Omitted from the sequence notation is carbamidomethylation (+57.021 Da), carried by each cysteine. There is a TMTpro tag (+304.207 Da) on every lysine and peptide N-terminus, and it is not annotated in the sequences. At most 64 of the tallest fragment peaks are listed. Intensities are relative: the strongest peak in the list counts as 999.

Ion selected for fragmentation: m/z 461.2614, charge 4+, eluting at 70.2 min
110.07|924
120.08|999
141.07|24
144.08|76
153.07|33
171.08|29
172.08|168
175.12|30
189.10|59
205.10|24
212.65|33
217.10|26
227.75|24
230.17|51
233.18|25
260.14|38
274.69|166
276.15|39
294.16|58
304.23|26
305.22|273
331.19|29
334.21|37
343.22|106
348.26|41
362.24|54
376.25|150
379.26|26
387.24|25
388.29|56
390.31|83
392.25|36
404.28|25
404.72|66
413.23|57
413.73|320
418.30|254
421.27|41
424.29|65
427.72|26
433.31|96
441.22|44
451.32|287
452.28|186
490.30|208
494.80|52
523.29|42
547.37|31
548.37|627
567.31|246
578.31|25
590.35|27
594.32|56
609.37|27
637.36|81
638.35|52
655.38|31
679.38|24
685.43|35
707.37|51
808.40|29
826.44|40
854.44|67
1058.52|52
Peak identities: 451.32: y1 +K; 548.37: y2 +P; 274.69: y2^2; 685.43: y3 +H; 343.22: y3^2; 421.27: y5^2 +GV; 494.80: y6^2 +F; 452.28: b1 +F; 567.31: b2 +D; 638.35: b3 +A; 707.37: b4 +S[Dehydrated]; 854.44: b5 +F; 1058.52: b7 +FG; 433.31: y1-H2O; 424.29: a1; 679.38: a4; 826.44: a5; 141.07: int AS[Dehydrated]; 189.10: int S[Dehydrated]F-CO; 205.10: int FG; 217.10: int S[Dehydrated]F; 294.16: int GVH; 441.22: int FGVH; 110.07: H immonium; 120.08: F immonium; 305.22: whole tag
Proposed sequence: FDAS[Dehydrated]FFGVHPK (confidence 0.90)
Chemical formula: C77[13C]14H130N16[15N]4O20
Calculated mass: 1841.0121 Da
Explained intensity: 66%
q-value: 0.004
Organism: Homo sapiens
Observed mass: 1841.016 Da
Order taken from the database: none

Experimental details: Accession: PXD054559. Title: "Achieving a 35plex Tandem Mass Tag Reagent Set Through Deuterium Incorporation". The biological material was derived from Homo sapiens. Sample conditions: material: cells. The peptides result from digestion with trypsin. Fragmentation type: HCD.